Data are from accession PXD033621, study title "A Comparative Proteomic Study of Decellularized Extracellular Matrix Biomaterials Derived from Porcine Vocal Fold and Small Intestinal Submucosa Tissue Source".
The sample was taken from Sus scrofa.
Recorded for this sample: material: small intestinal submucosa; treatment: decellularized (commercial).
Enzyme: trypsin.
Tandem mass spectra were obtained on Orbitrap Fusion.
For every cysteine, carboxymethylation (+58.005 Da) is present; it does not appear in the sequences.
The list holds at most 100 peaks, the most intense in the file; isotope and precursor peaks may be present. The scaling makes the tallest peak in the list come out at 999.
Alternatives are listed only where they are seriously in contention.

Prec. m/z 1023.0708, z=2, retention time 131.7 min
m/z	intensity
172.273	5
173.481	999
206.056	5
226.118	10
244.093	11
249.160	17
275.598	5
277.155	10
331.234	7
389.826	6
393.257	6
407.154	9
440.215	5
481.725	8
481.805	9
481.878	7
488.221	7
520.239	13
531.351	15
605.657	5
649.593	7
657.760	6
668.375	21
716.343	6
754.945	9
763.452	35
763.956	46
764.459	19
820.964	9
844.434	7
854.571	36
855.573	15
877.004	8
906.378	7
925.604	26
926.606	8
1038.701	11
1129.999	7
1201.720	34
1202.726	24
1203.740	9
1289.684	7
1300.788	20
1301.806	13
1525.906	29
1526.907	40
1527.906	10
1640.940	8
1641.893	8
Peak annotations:
331.23: y3 +ALK
531.35: y5 +SI
854.57: y8 +PLI
925.60: y9 +A
1038.70: y10 +L
1201.72: y11 +M(+31.99)
1300.79: y12 +V
1525.91: y14 +PQ
763.45: y14++
1640.94: y15 +D
820.96: y15++
277.16: b2 +IY
520.24: b4 +QD
754.95: y14-NH3++
249.16: a2
763.96: y14++ 13C
764.46: y14++ 13C2
855.57: y8 13C
926.61: y9 13C
1202.73: y11 13C
1526.91: y14 13C
1527.91: y14 13C2
Top candidate: IYQDPQVM(+31.99)LAPLISIALK
Probability correct: 40%
Other possibilities: none close
Observed mass: 2044.127 Da